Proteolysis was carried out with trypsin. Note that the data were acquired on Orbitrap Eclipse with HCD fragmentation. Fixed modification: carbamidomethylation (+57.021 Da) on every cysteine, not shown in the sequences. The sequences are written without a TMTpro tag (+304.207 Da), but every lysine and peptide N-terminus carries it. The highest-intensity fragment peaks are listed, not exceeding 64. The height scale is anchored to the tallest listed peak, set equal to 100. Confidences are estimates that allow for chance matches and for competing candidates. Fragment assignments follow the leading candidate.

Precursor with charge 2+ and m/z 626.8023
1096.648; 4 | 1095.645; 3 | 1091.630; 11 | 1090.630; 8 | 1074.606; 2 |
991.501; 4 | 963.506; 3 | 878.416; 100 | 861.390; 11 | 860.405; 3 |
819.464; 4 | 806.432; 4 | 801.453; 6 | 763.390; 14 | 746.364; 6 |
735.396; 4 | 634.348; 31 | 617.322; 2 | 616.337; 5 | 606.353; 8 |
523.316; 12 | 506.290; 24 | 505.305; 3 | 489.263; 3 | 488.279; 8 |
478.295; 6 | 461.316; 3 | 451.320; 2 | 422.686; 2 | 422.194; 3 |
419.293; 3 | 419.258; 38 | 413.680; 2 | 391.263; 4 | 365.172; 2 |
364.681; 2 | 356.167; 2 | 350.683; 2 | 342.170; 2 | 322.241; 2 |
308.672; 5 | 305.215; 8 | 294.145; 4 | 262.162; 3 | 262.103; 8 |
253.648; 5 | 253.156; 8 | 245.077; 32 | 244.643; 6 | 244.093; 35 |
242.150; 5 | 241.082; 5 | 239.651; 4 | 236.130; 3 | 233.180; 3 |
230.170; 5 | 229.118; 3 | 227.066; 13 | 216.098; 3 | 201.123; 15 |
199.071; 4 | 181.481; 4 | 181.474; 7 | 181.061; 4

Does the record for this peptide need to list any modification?
No.

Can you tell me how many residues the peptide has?
Residue count: 8.

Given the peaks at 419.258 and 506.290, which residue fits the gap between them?
The gap comes to 87.032. The residue that fits is serine (S), residue mass 87.032.

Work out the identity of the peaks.
262.103 y2, 419.258 b1, 506.290 b2, 634.348 b3, 763.390 b4, 878.416 b5, 991.501 b6, 244.093 y2-H2O, 245.077 y2-NH3, 488.279 b2-H2O, 489.263 b2-NH3, 616.337 b3-H2O, 617.322 b3-NH3, 746.364 b4-NH3, 860.405 b5-H2O, 861.390 b5-NH3, 391.263 a1, 478.295 a2, 606.353 a3, 735.396 a4, 963.506 a6, 201.123 internal-DL-CO, 216.098 internal-SQ, 229.118 internal-DL, 242.150 internal-LQ, 305.215 whole tag

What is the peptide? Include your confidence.
  NSQEDLQD (firm)

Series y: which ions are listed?
y2.